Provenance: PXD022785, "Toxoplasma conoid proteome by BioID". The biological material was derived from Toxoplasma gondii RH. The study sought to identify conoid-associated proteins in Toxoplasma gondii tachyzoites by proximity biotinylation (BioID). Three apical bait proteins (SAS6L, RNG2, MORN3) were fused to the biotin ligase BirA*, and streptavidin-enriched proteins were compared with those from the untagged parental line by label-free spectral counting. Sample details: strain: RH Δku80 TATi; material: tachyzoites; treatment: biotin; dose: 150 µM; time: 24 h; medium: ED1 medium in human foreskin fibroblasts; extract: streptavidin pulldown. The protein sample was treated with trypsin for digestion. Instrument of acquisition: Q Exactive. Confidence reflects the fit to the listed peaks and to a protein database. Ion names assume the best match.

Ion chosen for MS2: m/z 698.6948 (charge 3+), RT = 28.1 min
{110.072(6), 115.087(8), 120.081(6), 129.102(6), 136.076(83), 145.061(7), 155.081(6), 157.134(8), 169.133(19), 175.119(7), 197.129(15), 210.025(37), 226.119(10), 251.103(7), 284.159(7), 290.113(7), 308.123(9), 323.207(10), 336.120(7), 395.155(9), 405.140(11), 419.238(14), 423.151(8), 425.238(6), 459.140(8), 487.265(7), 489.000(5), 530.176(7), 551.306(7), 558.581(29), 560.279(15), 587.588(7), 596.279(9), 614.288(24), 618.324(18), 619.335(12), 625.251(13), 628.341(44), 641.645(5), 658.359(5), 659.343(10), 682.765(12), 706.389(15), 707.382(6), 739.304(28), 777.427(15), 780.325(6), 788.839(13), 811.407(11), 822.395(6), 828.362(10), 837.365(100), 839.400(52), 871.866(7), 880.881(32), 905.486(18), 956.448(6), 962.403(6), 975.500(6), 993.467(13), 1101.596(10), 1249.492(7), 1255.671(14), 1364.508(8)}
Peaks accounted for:
175.12: y1
419.24: y3
706.39: y6
777.43: y7
905.49: y8
1101.60: y10
551.31: y10++
1255.67: y12
628.34: y12++
614.29: b6
839.40: b8
993.47: b10
659.34: b13++
619.34: y12-H2O++
811.41: y16-NH3++
596.28: b6-H2O
120.08: imm F
Best candidate: RPDSASPQPGPVQASTVPFR, 90%
Modifications: none
Theoretical neutral mass: 2093.0654 Da
Share of listed intensity explained: 30%
Backbone bonds with an ion: 8 of 19
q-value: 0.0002
Protein match: Apicomplexan specific, related protein (BN1205_064240, B9Q722)
Position in protein: 804-823
Taxon: Toxoplasma gondii